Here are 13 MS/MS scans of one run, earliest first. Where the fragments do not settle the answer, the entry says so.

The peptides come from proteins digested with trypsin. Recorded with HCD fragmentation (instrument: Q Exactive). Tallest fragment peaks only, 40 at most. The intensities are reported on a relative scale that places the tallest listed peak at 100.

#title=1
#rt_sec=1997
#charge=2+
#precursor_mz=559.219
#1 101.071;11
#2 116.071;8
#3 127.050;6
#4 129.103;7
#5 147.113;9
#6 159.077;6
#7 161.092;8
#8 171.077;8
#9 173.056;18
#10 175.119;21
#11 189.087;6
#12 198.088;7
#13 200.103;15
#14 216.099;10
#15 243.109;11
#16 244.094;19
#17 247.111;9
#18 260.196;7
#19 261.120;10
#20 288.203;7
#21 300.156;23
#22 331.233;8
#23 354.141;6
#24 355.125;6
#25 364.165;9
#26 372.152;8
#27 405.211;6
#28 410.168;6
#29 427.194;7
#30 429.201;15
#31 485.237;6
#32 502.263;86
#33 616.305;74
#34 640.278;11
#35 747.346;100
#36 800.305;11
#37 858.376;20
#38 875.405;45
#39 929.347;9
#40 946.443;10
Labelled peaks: y1 at 147.113 | y3 at 364.165 | y4 2+ at 247.111 | y5 at 640.278 | y6 at 800.305 | y7 at 929.347 | b2 at 189.087 | y1-H2O at 129.103 | b2-H2O at 171.077 | a2 at 161.092
Candidates, best first:
#1 STEC[Carbamidomethyl]FEC[Carbamidomethyl]GK (fairly high, 90%)
Precursor neutral mass: 1116.423 Da

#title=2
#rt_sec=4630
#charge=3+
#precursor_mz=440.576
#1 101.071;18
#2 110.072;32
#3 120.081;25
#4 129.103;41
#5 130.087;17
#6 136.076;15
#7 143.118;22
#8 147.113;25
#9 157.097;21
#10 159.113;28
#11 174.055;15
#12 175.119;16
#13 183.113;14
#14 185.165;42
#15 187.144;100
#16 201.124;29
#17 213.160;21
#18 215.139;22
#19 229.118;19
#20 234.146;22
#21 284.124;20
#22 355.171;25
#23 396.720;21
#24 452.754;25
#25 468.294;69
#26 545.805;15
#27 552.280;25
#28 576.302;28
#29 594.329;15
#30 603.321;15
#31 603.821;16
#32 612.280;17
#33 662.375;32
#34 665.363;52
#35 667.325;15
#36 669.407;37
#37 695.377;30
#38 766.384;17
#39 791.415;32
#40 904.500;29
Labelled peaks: y1 at 175.119 | y4 at 468.294 | y6 at 662.375 | y7 at 791.415 | y8 at 904.500 | y8 2+ at 452.754 | y10 2+ at 545.805 | y11 2+ at 603.321 | b2 at 229.118 | a2 at 201.124 | Imm-H at 110.072 | y11 2+ isotope at 603.821
Candidates, best first:
#1 IDSVLEGHPVPR selected as M+1 (high, 99%)
Precursor neutral mass: 1318.706 Da (M+1 peak)

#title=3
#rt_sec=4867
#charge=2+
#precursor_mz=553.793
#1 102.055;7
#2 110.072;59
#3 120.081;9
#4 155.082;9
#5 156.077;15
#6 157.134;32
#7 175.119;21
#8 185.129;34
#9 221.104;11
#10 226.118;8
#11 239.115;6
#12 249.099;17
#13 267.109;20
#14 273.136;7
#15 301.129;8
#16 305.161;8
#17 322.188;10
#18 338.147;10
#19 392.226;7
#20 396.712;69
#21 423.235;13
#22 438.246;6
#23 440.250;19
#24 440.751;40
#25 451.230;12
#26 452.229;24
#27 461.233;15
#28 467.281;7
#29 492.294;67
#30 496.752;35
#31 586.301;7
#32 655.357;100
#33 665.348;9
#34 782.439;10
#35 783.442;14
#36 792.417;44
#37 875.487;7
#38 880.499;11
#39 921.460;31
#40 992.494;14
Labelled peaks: y1 at 175.119 | y2 at 322.188 | y4 at 492.294 | y5 at 655.357 | y6 at 792.417 | y6 2+ at 396.712 | y7 at 921.460 | y7 2+ at 461.233 | y8 at 992.494 | y8 2+ at 496.752 | b2 at 185.129 | b4 at 451.230 | b4 2+ at 226.118 | y2-NH3 at 305.161 | y7-H2O 2+ at 452.229 | a2 at 157.134 | a4 at 423.235 | internal EH-CO at 239.115 | internal EH-H2O at 249.099 | internal EH at 267.109 | internal HY-CO at 273.136 | internal HY at 301.129 | internal AEH at 338.147 | Imm-E at 102.055 | Imm-H at 110.072 | Imm-F at 120.081
Candidates, best first:
#1 LAEHYGIFR selected as M+1 (high, 99%)
Precursor neutral mass: 1105.571 Da (M+1 peak)

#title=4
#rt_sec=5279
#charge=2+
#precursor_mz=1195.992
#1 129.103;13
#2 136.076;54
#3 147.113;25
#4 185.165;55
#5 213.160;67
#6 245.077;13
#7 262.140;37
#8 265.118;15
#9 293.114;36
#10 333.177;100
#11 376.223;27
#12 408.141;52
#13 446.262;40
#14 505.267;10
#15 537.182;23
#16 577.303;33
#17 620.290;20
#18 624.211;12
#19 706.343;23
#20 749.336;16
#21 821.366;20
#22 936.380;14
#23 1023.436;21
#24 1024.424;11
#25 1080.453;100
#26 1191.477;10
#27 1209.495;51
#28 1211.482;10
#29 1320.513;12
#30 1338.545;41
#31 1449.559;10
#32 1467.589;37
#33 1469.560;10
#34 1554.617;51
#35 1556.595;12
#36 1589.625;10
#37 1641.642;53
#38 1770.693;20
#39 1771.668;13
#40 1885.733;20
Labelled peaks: y1 at 147.113 | y2 at 262.140 | y3 at 333.177 | y4 at 446.262 | y5 at 577.303 | y6 at 706.343 | y7 at 821.366 | y9 at 1023.436 | y10 at 1080.453 | y11 at 1209.495 | y12 at 1338.545 | y13 at 1467.589 | y14 at 1554.617 | y15 at 1641.642 | y16 at 1770.693 | y17 at 1885.733 | b2 at 213.160 | b3 at 376.223 | b4 at 505.267 | b5 at 620.290 | b6 at 749.336 | y1-H2O at 129.103 | y11-H2O at 1191.477 | y12-H2O at 1320.513 | y13-H2O at 1449.559 | a2 at 185.165 | internal ED at 245.077 | internal YE-CO at 265.118 | internal YE at 293.114 | internal YED at 408.141 | internal YEDE at 537.182 | Imm-Y at 136.076
Candidates, best first:
#1 LVYEDESSEEEGSDDEMIADK selected as M+1 (high, 99%)
Precursor neutral mass: 2389.969 Da (M+1 peak)

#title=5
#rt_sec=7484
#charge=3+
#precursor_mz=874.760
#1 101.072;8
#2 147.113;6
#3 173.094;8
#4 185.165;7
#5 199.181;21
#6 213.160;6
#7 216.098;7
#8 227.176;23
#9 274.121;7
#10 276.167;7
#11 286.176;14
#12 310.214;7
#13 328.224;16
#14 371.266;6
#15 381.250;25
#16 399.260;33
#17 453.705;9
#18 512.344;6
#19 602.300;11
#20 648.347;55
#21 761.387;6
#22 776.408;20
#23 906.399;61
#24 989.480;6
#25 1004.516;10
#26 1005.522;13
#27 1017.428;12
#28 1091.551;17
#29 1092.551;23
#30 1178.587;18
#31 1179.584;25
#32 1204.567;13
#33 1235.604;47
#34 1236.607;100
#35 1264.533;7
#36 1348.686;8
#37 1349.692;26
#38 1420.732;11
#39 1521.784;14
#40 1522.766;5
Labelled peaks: y1 at 147.113 | y8 at 906.399 | y8 2+ at 453.705 | y11 at 1204.567 | b2 at 274.121 | b5 at 602.300 | b9 at 989.480 | y9-NH3 at 1017.428 | Imm-Q at 101.072
Candidates, best first:
#1 LC[Carbamidomethyl]TQVSQTAVSQLGLQPSNNDTMK selected as M+2 (low, 55%)
#2 LC[Carbamidomethyl]TQVSQTAVSQ[Deamidated]LGLQPSNNDTMK selected as M+1 (very low, 30%)
Deamidation and a 13C precursor both add about 1 Da.
Precursor neutral mass: 2621.258 Da (M+2 peak)

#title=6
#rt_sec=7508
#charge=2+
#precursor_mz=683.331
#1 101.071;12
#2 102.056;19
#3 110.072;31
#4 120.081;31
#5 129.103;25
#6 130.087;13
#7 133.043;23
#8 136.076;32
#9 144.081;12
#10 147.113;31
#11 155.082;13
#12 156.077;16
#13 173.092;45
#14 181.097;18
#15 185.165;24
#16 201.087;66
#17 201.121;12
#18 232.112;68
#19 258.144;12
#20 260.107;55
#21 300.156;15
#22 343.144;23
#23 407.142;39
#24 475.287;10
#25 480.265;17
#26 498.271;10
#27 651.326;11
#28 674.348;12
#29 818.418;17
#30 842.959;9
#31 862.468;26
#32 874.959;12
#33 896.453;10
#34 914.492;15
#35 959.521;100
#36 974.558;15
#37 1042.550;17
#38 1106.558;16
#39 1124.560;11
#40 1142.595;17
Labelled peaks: y1 at 147.113 | y8 at 862.468 | y9 at 959.521 | y9 2+ at 480.265 | y10 at 1106.558 | b2 at 260.107 | b3 at 407.142 | y1-H2O at 129.103 | y1-NH3 at 130.087 | y2-NH3 at 201.121 | b3-CH4SO at 343.144 | a1 at 133.043 | a2 at 232.112 | internal TA-H2O at 155.082 | internal TA at 173.092 | Imm-F at 120.081
Candidates, best first:
#1 C[Carbamidomethyl]VM[Oxidation]PPDLTAFAK (medium, 80%)
Precursor neutral mass: 1364.647 Da

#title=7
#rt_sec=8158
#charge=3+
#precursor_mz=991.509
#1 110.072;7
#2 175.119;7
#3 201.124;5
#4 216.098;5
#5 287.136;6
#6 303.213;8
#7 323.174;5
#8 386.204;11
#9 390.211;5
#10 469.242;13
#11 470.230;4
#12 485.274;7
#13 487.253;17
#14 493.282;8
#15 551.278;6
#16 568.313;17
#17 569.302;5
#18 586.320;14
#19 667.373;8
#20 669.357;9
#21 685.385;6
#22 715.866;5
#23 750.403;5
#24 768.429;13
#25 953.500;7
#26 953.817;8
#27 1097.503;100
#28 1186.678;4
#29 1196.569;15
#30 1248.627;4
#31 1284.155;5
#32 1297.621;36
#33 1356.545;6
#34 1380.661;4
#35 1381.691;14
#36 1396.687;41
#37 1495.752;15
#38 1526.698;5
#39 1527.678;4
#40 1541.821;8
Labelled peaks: y1 at 175.119 | y2 at 303.213 | y11 at 1186.678 | y14 at 1541.821 | y23 2+ at 1248.627 | y24 2+ at 1284.155 | b14 2+ at 715.866 | y4-H2O at 487.253 | y6-H2O 2+ at 323.174 | Imm-H at 110.072
Candidates, best first:
#1 LPGHAGSVNELAFHPEEPIILSASSDKR selected as M+1 (low, 50%)
#2 LPGHAGSVN[Deamidated]ELAFHPEEPIILSASSDKR (very low, 10%)
Deamidation and a 13C precursor both add about 1 Da.
Precursor neutral mass: 2971.505 Da (M+1 peak)

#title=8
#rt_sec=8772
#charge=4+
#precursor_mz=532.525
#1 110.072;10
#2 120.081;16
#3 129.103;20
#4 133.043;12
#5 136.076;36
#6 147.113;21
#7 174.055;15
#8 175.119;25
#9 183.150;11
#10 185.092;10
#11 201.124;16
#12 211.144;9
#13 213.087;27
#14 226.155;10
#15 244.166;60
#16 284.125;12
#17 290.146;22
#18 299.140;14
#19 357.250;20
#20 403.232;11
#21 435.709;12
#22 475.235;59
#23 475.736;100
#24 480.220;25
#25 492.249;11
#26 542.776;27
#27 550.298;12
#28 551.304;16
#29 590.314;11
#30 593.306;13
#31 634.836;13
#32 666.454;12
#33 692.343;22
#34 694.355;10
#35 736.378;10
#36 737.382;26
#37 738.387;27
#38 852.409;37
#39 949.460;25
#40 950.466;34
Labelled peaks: y1 at 147.113 | y2 at 244.166 | y3 at 357.250 | b7 2+ at 435.709 | b8 2+ at 492.249 | b9 2+ at 542.776 | b11 2+ at 634.836 | b12 2+ at 692.343 | y1-H2O at 129.103 | y2-H2O at 226.155 | b7-H2O at 852.409 | b10-H2O 2+ at 590.314 | internal GDH[Carbamidomethyl]L at 480.220 | Imm-H at 110.072 | Imm-F at 120.081 | Imm-C(cam) at 133.043
Candidates, best first:
#1 KFLDGDH[Carbamidomethyl]LTLADC[Carbamidomethyl]NLLPK (very low, 20%)
#2 K[Carbamidomethyl]FLDGDHLTLADC[Carbamidomethyl]NLLPK (very low, 15%)
Same sequence; the site is what is uncertain.
Precursor neutral mass: 2126.071 Da

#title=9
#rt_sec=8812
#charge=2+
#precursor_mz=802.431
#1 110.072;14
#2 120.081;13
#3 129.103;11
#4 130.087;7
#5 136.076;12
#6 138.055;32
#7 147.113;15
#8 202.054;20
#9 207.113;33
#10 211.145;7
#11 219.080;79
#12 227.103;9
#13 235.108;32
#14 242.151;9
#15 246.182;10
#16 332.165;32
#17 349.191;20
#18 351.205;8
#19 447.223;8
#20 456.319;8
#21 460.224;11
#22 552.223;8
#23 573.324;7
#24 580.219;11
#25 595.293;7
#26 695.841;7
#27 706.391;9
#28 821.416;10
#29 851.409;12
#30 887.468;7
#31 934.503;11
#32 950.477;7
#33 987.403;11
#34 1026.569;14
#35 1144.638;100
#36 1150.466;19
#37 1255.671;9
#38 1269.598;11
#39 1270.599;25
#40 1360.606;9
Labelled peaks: y1 at 147.113 | y3 at 351.205 | y6 at 706.391 | y7 at 821.416 | y8 at 934.503 | y10 at 1144.638 | b2 at 219.080 | b3 at 332.165 | b4 at 460.224 | y1-H2O at 129.103 | y1-NH3 at 130.087 | y11-NH3 at 1255.671 | internal PL at 211.145 | internal LQ at 242.151 | Imm-F at 120.081
Candidates, best first:
#1 AM[Oxidation]LQPLLDNQIGFK (high, 99%)
Precursor neutral mass: 1602.847 Da

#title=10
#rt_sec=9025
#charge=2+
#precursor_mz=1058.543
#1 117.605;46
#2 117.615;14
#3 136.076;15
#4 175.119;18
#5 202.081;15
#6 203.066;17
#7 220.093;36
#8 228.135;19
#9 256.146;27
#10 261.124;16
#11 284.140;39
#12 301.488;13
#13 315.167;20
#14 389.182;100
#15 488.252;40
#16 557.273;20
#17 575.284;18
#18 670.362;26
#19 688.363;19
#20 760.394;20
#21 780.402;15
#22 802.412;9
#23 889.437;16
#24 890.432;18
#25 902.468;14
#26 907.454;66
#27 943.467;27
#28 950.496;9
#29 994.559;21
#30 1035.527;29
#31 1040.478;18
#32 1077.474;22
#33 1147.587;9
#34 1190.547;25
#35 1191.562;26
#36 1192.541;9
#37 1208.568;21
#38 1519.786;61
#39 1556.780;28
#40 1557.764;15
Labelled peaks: y8 at 780.402 | y10 at 950.496 | y17 at 1519.786 | y17 2+ at 760.394
Candidates, best first:
#1 VDVPWPAGSSAVAVAAQHPAVS (low, 60%)
#2 TVNMITELFTSGSLRQYR (very low, 15%)
The fragments do not clearly separate these candidates.
Precursor neutral mass: 2115.071 Da

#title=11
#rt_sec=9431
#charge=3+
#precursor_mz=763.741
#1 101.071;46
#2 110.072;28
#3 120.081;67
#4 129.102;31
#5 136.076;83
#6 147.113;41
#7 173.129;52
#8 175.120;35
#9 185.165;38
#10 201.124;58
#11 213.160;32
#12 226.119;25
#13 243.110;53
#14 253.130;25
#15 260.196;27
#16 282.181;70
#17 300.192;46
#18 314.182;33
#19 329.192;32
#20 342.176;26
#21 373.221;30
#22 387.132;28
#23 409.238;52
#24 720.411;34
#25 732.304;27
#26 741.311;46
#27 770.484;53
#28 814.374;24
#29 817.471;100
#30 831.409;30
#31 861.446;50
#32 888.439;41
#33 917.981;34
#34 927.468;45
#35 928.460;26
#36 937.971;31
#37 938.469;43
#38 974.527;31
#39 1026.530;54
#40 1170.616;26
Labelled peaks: y1 at 147.113 | y16 2+ at 861.446 | y17 2+ at 917.981 | y18 2+ at 974.527 | b3 at 243.110 | b4 at 342.176 | y1-H2O at 129.102 | y2-NH3 at 201.124 | a2 at 101.071 | a4 at 314.182 | Imm-F at 120.081
Candidates, best first:
#1 AGNVLLTQDGDIK[Carbamidomethyl]LADFGVSAK (very low, 30%)
Precursor neutral mass: 2288.201 Da

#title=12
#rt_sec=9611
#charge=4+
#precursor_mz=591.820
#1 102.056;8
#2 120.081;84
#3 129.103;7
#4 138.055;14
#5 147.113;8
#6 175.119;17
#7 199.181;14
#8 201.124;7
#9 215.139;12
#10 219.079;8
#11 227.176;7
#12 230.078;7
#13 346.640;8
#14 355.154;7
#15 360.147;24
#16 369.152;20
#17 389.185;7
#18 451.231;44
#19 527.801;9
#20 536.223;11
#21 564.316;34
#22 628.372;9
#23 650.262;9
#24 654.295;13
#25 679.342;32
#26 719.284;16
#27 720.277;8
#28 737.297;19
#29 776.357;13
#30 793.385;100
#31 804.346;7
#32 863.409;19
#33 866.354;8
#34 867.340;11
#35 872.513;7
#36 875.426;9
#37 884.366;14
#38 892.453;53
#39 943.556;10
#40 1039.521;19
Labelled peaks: y1 at 147.113 | y7 at 872.513 | y8 at 943.556 | y11 2+ at 628.372 | y1-H2O at 129.103 | y2-NH3 at 201.124 | y9-NH3 2+ at 527.801 | b8-H2O at 863.409 | a1 at 102.056 | a2 at 215.139
Candidates, best first:
#1 ELMLHAADVEALQAIK[Carbamidomethyl]EQVAK (very low, 35%)
Precursor neutral mass: 2363.251 Da

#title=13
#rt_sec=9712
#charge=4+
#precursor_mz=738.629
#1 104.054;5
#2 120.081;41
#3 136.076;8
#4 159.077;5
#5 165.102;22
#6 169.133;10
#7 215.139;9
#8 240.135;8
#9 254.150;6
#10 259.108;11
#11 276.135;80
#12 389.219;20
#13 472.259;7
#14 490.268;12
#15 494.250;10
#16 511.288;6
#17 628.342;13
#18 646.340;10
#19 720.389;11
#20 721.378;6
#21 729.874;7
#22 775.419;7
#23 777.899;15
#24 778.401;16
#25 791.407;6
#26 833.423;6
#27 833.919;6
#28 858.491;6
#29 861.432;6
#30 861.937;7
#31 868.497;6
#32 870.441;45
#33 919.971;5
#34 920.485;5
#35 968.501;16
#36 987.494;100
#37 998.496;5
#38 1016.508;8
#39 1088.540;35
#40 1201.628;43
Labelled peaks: y8 at 868.497 | y13 2+ at 720.389 | y14 2+ at 777.899 | y16 2+ at 870.441 | y17 2+ at 919.971 | y18 2+ at 968.501 | b2 at 159.077 | b10 at 1016.508 | y15-NH3 2+ at 833.423 | y16-H2O 2+ at 861.432 | y16-NH3 2+ at 861.937 | b3-H2O at 240.135 | b6-H2O at 511.288 | b10-H2O at 998.496 | internal PVG at 254.150 | Imm-M at 104.054 | Imm-Y at 136.076 | y14 2+ isotope at 778.401 | y15-NH3 2+ isotope at 833.919
Candidates, best first:
#1 GTVGTLLMENPVGQN[Deamidated]GLTYHGLLHETAK (fairly high, 85%)
Precursor neutral mass: 2950.487 Da